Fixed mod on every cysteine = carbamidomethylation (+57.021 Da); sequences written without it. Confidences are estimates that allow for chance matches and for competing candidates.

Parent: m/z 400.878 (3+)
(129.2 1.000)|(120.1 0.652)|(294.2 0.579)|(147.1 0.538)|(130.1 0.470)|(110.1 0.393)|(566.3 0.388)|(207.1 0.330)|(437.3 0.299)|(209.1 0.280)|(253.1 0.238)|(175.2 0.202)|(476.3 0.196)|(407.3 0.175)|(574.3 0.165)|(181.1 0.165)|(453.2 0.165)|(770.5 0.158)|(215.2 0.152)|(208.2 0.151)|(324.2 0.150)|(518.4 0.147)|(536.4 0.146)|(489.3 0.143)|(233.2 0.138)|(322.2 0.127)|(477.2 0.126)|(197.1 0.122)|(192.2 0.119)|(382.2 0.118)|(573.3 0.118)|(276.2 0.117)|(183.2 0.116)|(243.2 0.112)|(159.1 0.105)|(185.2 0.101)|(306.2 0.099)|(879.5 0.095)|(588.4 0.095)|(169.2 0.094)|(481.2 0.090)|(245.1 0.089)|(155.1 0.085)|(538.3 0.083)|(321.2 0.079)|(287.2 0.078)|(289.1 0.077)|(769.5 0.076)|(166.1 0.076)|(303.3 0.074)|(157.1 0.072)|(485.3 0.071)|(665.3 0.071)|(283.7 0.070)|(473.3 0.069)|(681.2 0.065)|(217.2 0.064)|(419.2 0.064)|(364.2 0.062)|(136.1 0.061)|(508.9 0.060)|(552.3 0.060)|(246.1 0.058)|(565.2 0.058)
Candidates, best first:
  LAHDEVELFK (confident)
Formula: C55H85N13O17 | Calculated monoisotopic mass: 1199.6186 Da | Explained intensity: 49% | Bonds covered: 8 of 9 | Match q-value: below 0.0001 | Species: Prymnesium parvum | Observed mass: 1199.612 Da
Explained peaks:
147.1 y1
294.2 y2
407.3 y3
536.4 y4
879.5 y7
508.9 y8^2
185.2 b2
322.2 b3
437.3 b4
566.3 b5
283.7 b5^2
665.3 b6
129.2 y1-H2O
276.2 y2-H2O
518.4 y4-H2O
419.2 b4-H2O
324.2 b6-H2O^2
157.1 a2
110.1 imm. H
120.1 imm. F

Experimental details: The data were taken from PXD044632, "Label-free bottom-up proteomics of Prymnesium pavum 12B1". Taxonomy: Prymnesium parvum. Sample details: strain: 12B1; material: lyophilized cell pellet; extract: tryptic peptides (urea/SDS lysate). Protease for the digest: trypsin. Spectra were acquired by HCD fragmentation; the instrument was Orbitrap Fusion. MS2 resolution: low (0.5 m/z tolerance).